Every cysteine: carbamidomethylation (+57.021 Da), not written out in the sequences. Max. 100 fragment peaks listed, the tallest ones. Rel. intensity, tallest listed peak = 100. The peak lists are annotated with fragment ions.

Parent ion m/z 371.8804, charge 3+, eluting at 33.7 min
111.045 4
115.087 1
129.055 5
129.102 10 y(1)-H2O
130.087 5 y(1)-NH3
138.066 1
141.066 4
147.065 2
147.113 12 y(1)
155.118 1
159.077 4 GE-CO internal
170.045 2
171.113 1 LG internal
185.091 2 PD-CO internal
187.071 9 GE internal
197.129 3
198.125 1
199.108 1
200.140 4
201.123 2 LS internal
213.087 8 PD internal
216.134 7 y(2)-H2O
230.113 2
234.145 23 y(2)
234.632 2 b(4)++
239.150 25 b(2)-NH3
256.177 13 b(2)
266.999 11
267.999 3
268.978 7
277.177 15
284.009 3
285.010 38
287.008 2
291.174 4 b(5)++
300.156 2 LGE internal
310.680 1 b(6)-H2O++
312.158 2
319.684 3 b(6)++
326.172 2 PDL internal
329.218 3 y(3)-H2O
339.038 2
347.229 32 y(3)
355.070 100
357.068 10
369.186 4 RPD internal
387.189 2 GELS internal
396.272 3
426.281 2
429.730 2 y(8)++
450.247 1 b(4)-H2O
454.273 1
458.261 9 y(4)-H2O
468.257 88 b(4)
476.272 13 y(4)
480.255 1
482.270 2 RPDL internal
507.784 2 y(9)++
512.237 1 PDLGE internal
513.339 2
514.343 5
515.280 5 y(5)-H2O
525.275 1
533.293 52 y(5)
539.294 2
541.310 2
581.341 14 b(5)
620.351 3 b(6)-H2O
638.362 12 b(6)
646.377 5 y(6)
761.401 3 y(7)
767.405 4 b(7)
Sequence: VRPDLGELSK
Estimated confidence: 99%
Alternative assignments: n/a
Mods: none; Chemical formula: C48H84N14O16; Theoretical neutral mass: 1112.6190 Da; Error: +0.4 ppm; Matched intensity: 62%; Cleavages seen: 9 of 9; From protein: NADH dehydrogenase [ubiquinone] 1 alpha subcomplex subunit 8 (NDUFA8, P51970); Protein's organism: Homo sapiens; Measured neutral mass: 1112.619 Da

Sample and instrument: The sample was taken from Homo sapiens. Fragmentation was carried out by HCD.